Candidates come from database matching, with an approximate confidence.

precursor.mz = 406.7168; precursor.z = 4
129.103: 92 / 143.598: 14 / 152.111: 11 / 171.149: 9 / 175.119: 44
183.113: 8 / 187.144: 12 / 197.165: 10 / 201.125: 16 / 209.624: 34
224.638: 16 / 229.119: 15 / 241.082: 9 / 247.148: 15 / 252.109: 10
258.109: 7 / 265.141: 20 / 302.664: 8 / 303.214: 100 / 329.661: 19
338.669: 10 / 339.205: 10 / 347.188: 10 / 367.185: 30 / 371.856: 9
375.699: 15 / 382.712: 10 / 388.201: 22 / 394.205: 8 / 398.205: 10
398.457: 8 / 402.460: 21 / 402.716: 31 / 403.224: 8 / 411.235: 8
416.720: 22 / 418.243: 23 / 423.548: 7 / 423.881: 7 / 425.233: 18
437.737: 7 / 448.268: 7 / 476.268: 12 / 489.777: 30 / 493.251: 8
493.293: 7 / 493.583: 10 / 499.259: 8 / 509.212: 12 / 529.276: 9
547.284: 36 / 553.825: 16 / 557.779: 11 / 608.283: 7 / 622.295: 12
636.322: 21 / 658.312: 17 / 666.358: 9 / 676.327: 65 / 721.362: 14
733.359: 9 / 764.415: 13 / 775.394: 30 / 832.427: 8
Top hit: KLNHQEVVEEDKR [very strong]
Modified residues: none
Molecular formula: C68H114N22O24
Monoisotopic mass: 1622.8376 Da
Error: +0.3 ppm
Matched intensity: 64%
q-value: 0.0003
Source protein: Pre-mRNA-splicing factor SYF2 (Syf2, Q9D198)
Protein's organism: Mus musculus
Neutral mass: 1622.838 Da
Peak identities: 143.598 (y2-NH3++), 152.111 (y2++), 175.119 (y1+), 201.125 (internal EV-CO), 209.624 (y3++), 229.119 (internal EV), 247.148 (b4++), 252.109 (internal NH), 258.109 (internal QE), 265.141 (y4-H2O++), 302.664 (b5-NH3++), 303.214 (y2+), 329.661 (y5-H2O++), 338.669 (y5++), 339.205 (b3-NH3+), 367.185 (b6-NH3++), 375.699 (b6++), 388.201 (y6++), 402.460 (precursor-NH3++++), 416.720 (b7-NH3++), 418.243 (y3+), 423.548 (y10+++), 423.881 (y10+++ iso1), 425.233 (b7++), 437.737 (y7++), 493.251 (y8-H2O++), 493.293 (b4+), 499.259 (y12+++), 509.212 (internal NHQE), 529.276 (y4-H2O+), 547.284 (y4+), 557.779 (y9-NH3++), 658.312 (y5-H2O+), 676.327 (y5+), 733.359 (b6-NH3+), 775.394 (y6+), 832.427 (b7-NH3+)

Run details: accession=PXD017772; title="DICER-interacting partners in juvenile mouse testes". Species: Mus musculus. Anti-DICER or rabbit IgG immunoprecipitation from 17–18 dpp testis lysate, on-bead trypsin digestion; Easy-nLC1200 C18 nanoLC, 30 min gradient, Q Exactive HF-X data-dependent HCD top10; Mascot/Proteome Discoverer search. Sample details: material: testis lysate; time: 17-18 days postpartum; treatment: anti-DICER immunoprecipitation; extract: immunoprecipitate, on-bead trypsin digest. Peptides were produced with trypsin as the protease. Fragmentation was carried out by HCD, with Q Exactive HF-X as the instrument.